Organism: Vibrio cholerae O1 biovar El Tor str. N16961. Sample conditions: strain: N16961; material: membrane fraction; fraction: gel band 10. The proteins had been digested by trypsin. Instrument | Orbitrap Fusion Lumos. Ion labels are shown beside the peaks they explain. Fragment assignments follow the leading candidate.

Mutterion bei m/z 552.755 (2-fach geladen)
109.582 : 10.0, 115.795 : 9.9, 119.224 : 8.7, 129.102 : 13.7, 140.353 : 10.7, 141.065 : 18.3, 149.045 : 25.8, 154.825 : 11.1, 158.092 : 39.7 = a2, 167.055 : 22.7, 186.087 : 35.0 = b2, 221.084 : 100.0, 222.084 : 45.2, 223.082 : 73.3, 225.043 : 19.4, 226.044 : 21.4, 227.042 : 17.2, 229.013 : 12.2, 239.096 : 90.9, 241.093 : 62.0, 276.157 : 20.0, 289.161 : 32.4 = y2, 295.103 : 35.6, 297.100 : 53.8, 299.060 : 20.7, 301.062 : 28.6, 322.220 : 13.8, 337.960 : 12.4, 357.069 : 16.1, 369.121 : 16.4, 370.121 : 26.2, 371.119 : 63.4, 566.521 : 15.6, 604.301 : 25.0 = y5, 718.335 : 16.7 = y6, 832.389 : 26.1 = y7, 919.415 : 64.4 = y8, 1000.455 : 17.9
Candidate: NASNNSLDNR (almost certain)
Mods: none
Theoretical neutral mass: 1103.4956 Da
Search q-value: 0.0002
Protein's organism: Vibrio cholerae
Stretches of unproven order: N1-A2, S6-D8, N9-R10